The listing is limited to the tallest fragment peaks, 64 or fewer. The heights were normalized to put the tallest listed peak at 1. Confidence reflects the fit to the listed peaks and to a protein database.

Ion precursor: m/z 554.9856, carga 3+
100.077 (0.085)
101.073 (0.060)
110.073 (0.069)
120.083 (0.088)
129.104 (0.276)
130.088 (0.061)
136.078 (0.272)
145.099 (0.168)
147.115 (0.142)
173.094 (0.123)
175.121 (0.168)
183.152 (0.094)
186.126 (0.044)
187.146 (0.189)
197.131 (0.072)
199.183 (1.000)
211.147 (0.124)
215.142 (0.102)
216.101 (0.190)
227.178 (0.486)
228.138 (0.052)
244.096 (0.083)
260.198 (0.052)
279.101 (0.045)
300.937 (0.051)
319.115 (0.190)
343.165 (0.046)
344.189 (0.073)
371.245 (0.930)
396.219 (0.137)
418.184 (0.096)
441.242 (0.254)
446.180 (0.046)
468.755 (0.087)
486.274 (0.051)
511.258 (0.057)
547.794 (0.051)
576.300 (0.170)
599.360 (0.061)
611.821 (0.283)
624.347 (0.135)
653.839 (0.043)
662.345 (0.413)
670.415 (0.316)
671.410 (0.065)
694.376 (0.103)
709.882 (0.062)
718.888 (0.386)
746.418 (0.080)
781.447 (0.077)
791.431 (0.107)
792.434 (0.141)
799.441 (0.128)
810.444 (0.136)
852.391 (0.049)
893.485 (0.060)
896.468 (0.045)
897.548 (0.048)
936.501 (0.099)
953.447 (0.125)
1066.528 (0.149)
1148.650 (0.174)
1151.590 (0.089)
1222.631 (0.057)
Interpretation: IIITAGGTHEALDPVR
Probability: 0.99
Molecular formula: C73H123N21O23; Theoretical neutral mass: 1661.9101 Da; Mass error: +15.0 ppm; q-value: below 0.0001; Observed mass: 1661.935 Da
Identified fragments: 110.073 immonium H; 145.099 int TA-CO; 173.094 int TA; 175.121 y1+; 186.126 y3++; 187.146 int IT-CO; 197.131 int PV; 199.183 a2+; 215.142 int IT; 216.101 int GGT; 227.178 b2+; 371.245 y3+; 468.755 y8++; 486.274 y4+; 547.794 y10++; 576.300 y11++; 599.360 y5+; 611.821 y12++; 662.345 y13++; 709.882 y14-H2O++; 718.888 y14++; 799.441 y7+; 936.501 y8+; 1151.590 y11+; 1222.631 y12+

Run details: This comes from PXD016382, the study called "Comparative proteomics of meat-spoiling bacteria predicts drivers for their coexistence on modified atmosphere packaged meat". Protein digestion was performed with trypsin. Acquired on Q Exactive HF-X with HCD.